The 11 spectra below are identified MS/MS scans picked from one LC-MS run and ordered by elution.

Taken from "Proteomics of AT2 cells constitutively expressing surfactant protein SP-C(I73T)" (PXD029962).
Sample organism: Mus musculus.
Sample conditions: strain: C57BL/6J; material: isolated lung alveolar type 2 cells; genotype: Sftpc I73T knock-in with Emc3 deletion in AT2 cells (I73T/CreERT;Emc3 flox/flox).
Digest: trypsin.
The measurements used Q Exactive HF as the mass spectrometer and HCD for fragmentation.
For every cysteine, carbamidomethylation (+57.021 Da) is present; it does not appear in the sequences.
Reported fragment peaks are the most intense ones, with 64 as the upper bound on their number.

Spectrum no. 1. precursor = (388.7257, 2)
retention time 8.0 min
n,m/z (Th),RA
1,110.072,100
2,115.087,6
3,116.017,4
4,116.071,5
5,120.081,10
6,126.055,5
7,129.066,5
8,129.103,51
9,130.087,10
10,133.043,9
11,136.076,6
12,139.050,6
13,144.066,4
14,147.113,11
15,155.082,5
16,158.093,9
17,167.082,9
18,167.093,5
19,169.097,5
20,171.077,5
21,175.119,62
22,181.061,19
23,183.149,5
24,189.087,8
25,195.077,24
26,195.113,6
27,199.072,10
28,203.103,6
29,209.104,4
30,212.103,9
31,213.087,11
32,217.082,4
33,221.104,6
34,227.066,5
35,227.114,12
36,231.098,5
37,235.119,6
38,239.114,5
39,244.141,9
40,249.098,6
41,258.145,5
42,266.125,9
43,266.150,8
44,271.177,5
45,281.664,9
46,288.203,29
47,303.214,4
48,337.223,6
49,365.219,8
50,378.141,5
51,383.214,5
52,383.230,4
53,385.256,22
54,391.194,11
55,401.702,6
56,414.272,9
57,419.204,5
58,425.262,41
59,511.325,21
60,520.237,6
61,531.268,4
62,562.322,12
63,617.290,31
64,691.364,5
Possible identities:
#1 AGHPPAVK, 0.95
Molecular formula: C35H57N11O9
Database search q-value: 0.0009
Residues the ladder does not order: A1-G2, P5-A6
Annotated peaks:
110.072 imm(H)
129.066 b2
129.103 y1-H2O
130.087 y1-NH3
147.113 y1
266.125 b3
266.150 int(PPA)
365.219 int(PPAV)
414.272 y4
511.325 y5
531.268 b6

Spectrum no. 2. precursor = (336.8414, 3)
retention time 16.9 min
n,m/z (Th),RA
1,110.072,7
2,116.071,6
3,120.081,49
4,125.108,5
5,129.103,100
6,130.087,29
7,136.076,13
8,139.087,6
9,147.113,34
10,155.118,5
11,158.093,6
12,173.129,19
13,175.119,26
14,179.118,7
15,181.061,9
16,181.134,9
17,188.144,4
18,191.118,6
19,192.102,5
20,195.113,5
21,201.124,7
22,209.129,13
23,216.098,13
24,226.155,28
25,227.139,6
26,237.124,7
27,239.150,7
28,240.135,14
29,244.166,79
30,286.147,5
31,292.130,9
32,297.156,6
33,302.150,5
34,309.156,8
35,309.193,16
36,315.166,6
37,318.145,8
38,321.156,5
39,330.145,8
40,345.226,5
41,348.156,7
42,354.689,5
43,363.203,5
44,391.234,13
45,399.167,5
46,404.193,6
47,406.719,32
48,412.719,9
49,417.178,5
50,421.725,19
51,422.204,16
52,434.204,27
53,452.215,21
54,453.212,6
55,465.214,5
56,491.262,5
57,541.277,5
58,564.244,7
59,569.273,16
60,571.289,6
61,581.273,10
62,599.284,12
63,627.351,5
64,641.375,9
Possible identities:
#1 KDALESAM[Oxidation]K, 0.90
Molecular formula: C41H73N11O16S
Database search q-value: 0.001
Residues the ladder does not order: K1-A3, L4-E5, S6-M8
Annotated peaks:
129.103 y1-H2O
130.087 y1-NH3
147.113 y1
297.156 b3-H2O
315.166 b3
348.156 y3-NH3
434.204 y4-H2O
452.215 y4
564.244 y5-NH3

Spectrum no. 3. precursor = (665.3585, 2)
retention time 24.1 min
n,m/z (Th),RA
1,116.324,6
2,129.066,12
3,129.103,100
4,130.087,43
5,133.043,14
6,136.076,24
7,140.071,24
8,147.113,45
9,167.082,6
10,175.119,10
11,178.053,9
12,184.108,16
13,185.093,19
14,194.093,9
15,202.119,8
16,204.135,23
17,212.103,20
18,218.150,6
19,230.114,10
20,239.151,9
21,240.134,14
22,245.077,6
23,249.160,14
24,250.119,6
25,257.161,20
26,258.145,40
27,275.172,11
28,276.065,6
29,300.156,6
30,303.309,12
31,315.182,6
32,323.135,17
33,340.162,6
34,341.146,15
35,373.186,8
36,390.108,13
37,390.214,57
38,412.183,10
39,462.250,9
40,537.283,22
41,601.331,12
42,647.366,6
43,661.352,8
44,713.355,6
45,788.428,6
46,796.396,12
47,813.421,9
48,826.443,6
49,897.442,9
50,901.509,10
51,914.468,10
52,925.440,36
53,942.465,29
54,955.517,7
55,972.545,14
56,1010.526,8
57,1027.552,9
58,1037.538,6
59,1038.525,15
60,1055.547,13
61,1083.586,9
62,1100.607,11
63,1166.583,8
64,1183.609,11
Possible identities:
#1 QTQALRDELQK, 0.90
Molecular formula: C55H96N18O20
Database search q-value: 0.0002
Residues the ladder does not order: R6-D7
Annotated peaks:
129.103 y1-H2O
130.087 y1-NH3
147.113 y1
202.119 a2
212.103 b2-H2O
230.114 b2
245.077 int(DE)
257.161 y2-H2O
258.145 y2-NH3
275.172 y2
340.162 b3-H2O
341.146 b3-NH3
412.183 b4-NH3
601.331 y10++
788.428 y6
796.396 b7-NH3
813.421 b7
901.509 y7
914.468 a8
925.440 b8-NH3
942.465 b8
955.517 y8-NH3
972.545 y8
1027.552 a9
1037.538 b9-H2O
1038.525 b9-NH3
1055.547 b9
1083.586 y9-NH3
1100.607 y9
1166.583 b10-NH3
1183.609 b10

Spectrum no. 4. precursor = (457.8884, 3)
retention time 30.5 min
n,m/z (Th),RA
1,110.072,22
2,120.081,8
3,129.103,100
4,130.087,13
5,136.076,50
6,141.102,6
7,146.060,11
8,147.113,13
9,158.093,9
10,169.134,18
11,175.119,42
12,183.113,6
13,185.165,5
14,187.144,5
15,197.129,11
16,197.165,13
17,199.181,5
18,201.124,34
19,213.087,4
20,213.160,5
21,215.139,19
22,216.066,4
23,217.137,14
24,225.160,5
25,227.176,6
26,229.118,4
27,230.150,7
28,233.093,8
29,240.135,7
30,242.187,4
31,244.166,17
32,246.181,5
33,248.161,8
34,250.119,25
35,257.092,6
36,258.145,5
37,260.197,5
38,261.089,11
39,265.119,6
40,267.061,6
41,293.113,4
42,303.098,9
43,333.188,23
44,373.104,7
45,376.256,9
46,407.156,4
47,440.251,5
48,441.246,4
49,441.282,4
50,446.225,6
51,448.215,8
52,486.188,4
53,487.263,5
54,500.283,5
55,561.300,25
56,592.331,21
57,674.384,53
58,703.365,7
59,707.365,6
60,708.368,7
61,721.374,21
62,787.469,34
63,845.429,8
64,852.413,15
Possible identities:
#1 NYELMESEKTK, 0.99
Molecular formula: C58H94N14O22S
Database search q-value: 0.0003
Residues the ladder does not order: N1-E3, S7-E8
Annotated peaks:
129.103 y1-H2O
130.087 y1-NH3
136.076 imm(Y)
147.113 y1
230.150 y2-H2O
248.161 y2
250.119 a2
261.089 b2-NH3
376.256 y3
407.156 b3
446.225 int(SEKT)
592.331 y5
703.365 y6-H2O
721.374 y6
852.413 y7
Likely co-fragmented peptide: KLILDSAR (2+), giving y1 175.119, b2 242.187, y3 333.188, y4 448.215, y5 561.300, y6 674.384, y7 787.469

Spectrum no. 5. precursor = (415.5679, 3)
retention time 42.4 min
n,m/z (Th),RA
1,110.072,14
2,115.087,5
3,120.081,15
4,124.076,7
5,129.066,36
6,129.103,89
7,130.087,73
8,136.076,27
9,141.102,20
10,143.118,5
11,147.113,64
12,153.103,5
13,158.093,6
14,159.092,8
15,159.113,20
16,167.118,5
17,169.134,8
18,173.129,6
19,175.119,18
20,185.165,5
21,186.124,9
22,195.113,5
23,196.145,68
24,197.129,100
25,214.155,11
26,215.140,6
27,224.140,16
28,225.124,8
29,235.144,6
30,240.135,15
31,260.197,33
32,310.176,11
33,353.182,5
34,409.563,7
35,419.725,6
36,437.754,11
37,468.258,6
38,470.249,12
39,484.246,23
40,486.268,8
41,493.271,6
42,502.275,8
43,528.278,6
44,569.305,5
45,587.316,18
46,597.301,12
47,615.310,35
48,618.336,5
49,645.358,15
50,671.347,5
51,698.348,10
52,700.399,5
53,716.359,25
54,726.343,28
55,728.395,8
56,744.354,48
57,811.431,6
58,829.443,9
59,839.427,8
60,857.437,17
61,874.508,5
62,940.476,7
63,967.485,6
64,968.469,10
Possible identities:
#1 QIESLREEIK, 0.90
Molecular formula: C53H93N15O19
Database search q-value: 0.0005
Residues the ladder does not order: Q1-I2, S4-E8
Annotated peaks:
129.103 y1-H2O
130.087 y1-NH3
147.113 y1
214.155 a2
224.140 b2-H2O
225.124 b2-NH3
260.197 y2
353.182 b3-H2O
409.563 p-H2O+++
419.725 b7-H2O++
437.754 y7++
484.246 b8-H2O++
486.268 int(ESLR)
493.271 y8-H2O++
502.275 y8++
528.278 int(LREE)
839.427 b7-NH3
874.508 y7
967.485 b8-H2O
968.469 b8-NH3

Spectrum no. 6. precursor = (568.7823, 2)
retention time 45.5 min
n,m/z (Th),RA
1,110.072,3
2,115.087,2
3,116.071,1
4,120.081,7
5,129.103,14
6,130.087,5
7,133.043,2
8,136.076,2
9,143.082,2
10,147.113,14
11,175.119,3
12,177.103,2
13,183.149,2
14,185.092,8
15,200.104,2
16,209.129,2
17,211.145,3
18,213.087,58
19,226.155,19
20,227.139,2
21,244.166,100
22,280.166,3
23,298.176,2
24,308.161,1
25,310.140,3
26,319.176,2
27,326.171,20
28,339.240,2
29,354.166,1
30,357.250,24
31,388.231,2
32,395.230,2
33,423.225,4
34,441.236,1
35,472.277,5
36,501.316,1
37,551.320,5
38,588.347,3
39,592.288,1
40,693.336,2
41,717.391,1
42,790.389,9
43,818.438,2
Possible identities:
#1 AAGFPTASVCR, 0.90
Molecular formula: C48H77N15O15S
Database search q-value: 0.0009
Residues the ladder does not order: A7-C10
Annotated peaks:
115.087 a2
120.081 imm(F)
133.043 imm(C(cam))
143.082 b2
175.119 y1
200.104 b3
592.288 y5
693.336 y6
790.389 y7

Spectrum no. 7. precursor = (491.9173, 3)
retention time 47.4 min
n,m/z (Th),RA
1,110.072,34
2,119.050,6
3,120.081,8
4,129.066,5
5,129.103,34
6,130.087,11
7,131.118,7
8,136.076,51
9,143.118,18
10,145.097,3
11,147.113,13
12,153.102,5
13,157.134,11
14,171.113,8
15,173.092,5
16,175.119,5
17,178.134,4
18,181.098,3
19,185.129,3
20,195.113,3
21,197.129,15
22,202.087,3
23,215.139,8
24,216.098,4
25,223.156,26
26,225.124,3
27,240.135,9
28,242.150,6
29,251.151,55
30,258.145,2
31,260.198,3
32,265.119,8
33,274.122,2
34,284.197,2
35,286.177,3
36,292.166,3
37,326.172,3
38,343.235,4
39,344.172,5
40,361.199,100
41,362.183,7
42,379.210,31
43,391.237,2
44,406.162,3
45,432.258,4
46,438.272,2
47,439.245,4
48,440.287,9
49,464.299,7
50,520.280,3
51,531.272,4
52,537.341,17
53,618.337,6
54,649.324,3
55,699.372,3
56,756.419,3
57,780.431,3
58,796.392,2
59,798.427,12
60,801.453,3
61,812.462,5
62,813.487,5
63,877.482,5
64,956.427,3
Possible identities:
#1 YEKEKFEEMIK, 0.99
Molecular formula: C67H104N14O21S
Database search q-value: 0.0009
Residues the ladder does not order: Y1-K5
Annotated peaks:
120.081 imm(F)
129.103 y1-H2O
130.087 y1-NH3
136.076 imm(Y)
147.113 y1
260.198 y2
265.119 a2
391.237 y3
520.280 y4
649.324 y5
796.392 y6
Likely co-fragmented peptide: AVLCPPPVK (2+), giving b2 171.113, b3 284.197, y3 343.235, y4 440.287, y5 537.341

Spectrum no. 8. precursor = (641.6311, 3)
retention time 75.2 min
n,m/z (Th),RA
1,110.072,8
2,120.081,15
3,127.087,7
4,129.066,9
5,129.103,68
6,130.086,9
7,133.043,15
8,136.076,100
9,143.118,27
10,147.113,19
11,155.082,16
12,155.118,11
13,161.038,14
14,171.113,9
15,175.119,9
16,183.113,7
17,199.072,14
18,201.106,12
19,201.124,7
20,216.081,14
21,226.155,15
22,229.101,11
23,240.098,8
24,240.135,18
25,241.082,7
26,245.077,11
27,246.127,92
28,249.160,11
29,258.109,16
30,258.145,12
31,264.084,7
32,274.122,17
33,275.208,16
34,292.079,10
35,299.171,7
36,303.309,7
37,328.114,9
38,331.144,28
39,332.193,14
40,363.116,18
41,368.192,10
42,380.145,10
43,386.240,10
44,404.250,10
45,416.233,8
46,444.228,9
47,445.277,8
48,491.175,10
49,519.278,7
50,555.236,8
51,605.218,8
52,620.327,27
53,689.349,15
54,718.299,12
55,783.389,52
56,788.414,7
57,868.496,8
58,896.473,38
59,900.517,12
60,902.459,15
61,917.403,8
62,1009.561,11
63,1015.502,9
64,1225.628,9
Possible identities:
#1 CMAQNYPGVNVDELGQK, 0.99
Molecular formula: C80H127N23O28S2
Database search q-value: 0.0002
Residues the ladder does not order: C1-M2, Y6-V9, D12-E13, G15-Q16
Annotated peaks:
129.103 y1-H2O
130.086 y1-NH3
133.043 a1
136.076 imm(Y)
147.113 y1
258.145 y2-NH3
264.084 a2
292.079 b2
299.171 int(LGQ)
331.144 int(MAQ)
332.193 y3
363.116 b3
368.192 int(PGVN)
445.277 y4
491.175 b4
605.218 b5
689.349 y6
788.414 y7
902.459 y8

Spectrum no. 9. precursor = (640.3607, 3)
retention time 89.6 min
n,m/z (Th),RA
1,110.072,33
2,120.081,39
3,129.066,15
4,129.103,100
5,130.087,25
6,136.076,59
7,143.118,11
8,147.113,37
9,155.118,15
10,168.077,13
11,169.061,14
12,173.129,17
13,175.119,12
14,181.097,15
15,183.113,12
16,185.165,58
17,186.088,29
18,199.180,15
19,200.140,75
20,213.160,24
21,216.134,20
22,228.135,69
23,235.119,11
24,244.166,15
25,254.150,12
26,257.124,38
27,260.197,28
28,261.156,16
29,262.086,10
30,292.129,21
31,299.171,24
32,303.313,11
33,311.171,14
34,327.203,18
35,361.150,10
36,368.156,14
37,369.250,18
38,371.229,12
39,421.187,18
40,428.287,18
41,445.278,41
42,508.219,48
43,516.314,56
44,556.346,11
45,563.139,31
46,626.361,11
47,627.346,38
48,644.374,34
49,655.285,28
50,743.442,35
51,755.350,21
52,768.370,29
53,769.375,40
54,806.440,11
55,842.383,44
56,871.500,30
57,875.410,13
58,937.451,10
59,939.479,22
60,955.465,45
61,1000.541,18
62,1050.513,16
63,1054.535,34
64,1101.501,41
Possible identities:
#1 SKVIYQSLEGAVQAGQLK, 0.99
Molecular formula: C85H143N23O27
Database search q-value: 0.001
Residues the ladder does not order: S1-K2, V3-I4, Y5-S7, G10-A11, G15-Q16
Annotated peaks:
129.103 y1-H2O
130.087 y1-NH3
136.076 imm(Y)
147.113 y1
216.134 b2
228.135 int(GAV)
257.124 int(QAG)
260.197 y2
299.171 int(AVQ)
371.229 y3-NH3
428.287 b4
445.278 y4
516.314 y5
627.346 y6-NH3
644.374 y6
743.442 y7
806.440 b7
871.500 y9
1000.541 y10
Likely co-fragmented peptide: LVQGILFSCGGK (2+), giving b2 213.160, y3 261.156, y4 421.187, y5 508.219, y6 655.285, y7 768.370

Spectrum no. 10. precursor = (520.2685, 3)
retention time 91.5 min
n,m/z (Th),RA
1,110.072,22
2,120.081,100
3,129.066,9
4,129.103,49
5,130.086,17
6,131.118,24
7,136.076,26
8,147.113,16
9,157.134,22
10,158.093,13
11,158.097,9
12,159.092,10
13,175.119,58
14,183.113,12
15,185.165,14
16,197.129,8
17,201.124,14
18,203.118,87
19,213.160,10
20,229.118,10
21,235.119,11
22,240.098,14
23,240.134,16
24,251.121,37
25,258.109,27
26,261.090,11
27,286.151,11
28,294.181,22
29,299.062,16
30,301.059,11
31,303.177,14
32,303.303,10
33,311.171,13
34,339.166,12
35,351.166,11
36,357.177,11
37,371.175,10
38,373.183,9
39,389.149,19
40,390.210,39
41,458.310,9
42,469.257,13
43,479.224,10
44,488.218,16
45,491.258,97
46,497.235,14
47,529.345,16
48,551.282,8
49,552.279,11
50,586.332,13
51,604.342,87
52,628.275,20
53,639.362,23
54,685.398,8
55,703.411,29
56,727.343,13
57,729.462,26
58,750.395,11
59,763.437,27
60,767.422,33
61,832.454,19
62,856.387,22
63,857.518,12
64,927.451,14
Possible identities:
#1 [Gln->pyro-Glu]-QKAGEMVEVLTSQR, 0.99
Molecular formula: C65H111N19O23S
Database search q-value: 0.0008
Residues the ladder does not order: Q1-K2, G4-E5
Annotated peaks:
158.093 y1-NH3
175.119 y1
240.098 int(AGE-H2O)
240.134 b2
258.109 int(AGE)
286.151 y2-NH3
303.177 y2
311.171 b3
351.166 b4-NH3
373.183 y3-NH3
389.149 int(AGEM)
390.210 y3
479.224 b5-H2O
491.258 y4
497.235 b5
586.332 y5-H2O
604.342 y5
628.275 b6
685.398 y6-H2O
703.411 y6
727.343 b7
832.454 y7
856.387 b8

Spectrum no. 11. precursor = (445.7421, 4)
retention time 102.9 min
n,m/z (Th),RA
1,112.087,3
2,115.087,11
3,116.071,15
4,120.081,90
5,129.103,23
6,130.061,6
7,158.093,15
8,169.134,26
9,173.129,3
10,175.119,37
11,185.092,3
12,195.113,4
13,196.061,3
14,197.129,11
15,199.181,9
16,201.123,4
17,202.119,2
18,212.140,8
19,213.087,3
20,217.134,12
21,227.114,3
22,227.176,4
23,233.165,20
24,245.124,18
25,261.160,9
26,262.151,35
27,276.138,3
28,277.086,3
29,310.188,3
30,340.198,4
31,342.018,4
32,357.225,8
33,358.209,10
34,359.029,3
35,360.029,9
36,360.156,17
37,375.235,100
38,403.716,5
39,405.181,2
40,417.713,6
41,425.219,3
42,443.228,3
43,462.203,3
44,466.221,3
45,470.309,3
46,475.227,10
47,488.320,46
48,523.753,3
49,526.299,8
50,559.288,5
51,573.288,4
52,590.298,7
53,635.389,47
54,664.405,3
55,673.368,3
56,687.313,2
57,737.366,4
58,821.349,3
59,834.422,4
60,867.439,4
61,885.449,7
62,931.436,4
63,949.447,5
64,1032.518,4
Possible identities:
#1 KM[Oxidation]EGKPFDPVFILSR, 0.99
Molecular formula: C82H130N20O22S
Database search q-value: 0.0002
Residues the ladder does not order: K1-M2, P6-F7
Annotated peaks:
112.087 imm(R-NH3)
120.081 imm(F)
130.061 b2-NH3++
158.093 y1-NH3
169.134 int(PV-CO)
173.129 int(LS-CO)
175.119 y1
185.092 int(DP-CO)
197.129 int(PV)
199.181 int(IL-CO)
201.123 int(LS)
212.140 b2-CH4SO
213.087 int(DP)
227.176 int(IL)
233.165 int(FI-CO)
245.124 y2-NH3
261.160 int(FI)
262.151 y2
276.138 b2
277.086 int(M[Oxidation]E)
357.225 y3-H2O
358.209 y3-NH3
360.156 int(PFD)
375.235 y3
405.181 b3
417.713 b7++
462.203 b4
466.221 b8-H2O++
470.309 y4-H2O
475.227 b8++
488.320 y4
523.753 b9++
526.299 b5-CH4SO
573.288 b10++
590.298 b5
635.389 y5
834.422 b7
885.449 b8-CH4SO
931.436 b8-H2O
949.447 b8